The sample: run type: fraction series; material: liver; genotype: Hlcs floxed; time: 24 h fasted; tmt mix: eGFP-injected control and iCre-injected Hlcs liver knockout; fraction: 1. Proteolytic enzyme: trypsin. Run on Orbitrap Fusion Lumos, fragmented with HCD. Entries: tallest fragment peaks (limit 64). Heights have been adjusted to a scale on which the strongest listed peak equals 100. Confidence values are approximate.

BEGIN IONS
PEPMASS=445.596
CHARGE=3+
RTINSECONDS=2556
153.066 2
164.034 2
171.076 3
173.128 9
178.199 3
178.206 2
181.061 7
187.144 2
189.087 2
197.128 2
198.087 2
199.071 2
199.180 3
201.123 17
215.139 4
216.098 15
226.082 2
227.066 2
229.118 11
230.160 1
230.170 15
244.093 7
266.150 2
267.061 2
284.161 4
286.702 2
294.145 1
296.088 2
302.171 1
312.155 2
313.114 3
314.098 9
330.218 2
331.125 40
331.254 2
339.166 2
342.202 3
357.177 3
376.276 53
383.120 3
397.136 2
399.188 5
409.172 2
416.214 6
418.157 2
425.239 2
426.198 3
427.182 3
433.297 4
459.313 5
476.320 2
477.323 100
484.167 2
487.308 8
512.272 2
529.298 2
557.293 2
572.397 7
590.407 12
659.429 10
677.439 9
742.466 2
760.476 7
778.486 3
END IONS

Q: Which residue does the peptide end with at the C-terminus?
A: Lysine (K)

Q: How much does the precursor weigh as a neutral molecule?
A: Neutral mass = 3 × (m/z − 1.00728) = 1333.766 Da.

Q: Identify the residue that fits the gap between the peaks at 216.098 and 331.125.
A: Gap 115.027: aspartate (D), residue mass 115.027.

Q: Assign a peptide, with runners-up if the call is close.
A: SQDLLTSLTK(+229.16) - 99%

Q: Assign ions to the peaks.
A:
477.323: y2
376.276: y1
331.125: b3
201.123: internal-SL
230.170: cleaved tag
216.098: b2
590.407: y3
229.118: internal-DL
659.429: y4-H2O
677.439: y4
173.128: internal-SL-CO
314.098: b3-NH3
760.476: y5-H2O
572.397: y3-H2O
244.093: internal-QD
459.313: y2-H2O
215.139: internal-LT
284.161: internal-LTS-H2O
171.076: internal-TS-H2O
313.114: b3-H2O
342.202: internal-DLL
427.182: b4-NH3
357.177: internal-QDL
778.486: y5
426.198: b4-H2O
187.144: internal-LT-CO
199.071: b2-NH3
330.218: y4-H2O^2
557.293: b5
529.298: a5
198.087: b2-H2O
197.128: internal-LT-H2O
286.702: y3-H2O^2
189.087: internal-TS
302.171: internal-LTS
230.160: y2-H2O^2

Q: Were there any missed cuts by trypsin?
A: There are none.

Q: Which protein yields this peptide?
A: Cytochrome P450 2F2 (Cyp2f2, P33267), residues 48 to 57.